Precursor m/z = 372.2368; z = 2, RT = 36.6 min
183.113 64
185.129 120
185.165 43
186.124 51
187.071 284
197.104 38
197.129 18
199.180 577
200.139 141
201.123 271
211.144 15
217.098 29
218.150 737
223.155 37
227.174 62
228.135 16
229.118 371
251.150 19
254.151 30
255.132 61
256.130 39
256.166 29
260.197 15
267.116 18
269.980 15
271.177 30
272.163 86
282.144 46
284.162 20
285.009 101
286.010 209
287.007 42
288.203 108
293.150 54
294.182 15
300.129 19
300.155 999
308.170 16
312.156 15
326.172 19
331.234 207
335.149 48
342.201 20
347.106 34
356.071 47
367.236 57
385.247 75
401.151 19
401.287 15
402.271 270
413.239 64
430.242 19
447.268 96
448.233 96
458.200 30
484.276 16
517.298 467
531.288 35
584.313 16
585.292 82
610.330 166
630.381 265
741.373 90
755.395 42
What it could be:
1. LLDALAK: 99%
Precursor error: +0.2 ppm | Matched intensity: 69% | Bond coverage: 5 of 6 | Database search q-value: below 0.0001 | Protein: Uncharacterized protein (LMXM_34_5220, E9B748) | Location: 159-165 | Measured neutral mass: 742.459 Da | Order not fixed by the main ion series: A6-K7
Marked peaks: AL internal = 185.129; DA internal = 187.071; a2+ = 199.180; y2-H2O+ = 200.139; y2-NH3+ = 201.123; y2+ = 218.150; b2+ = 227.174; LD internal = 229.118; ALA internal = 256.166; LDA internal = 300.155; y3+ = 331.234; b3+ = 342.201; y4-NH3+ = 385.247; y4+ = 402.271; b4+ = 413.239; y5+ = 517.298; y6+ = 630.381

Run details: The sample material stems from Leishmania mexicana MHOM/GT/2001/U1103. Conditions of this sample: strain: MHOM/GT/2001/U1103 Cas9 T7; material: flagellar skeletons (axonemes) of promastigotes; genotype: parental (Cas9 T7); extract: detergent- and salt-insoluble flagellar skeleton fraction. Proteins were subjected to digestion with trypsin. How were the spectra acquired? On Q Exactive, using HCD.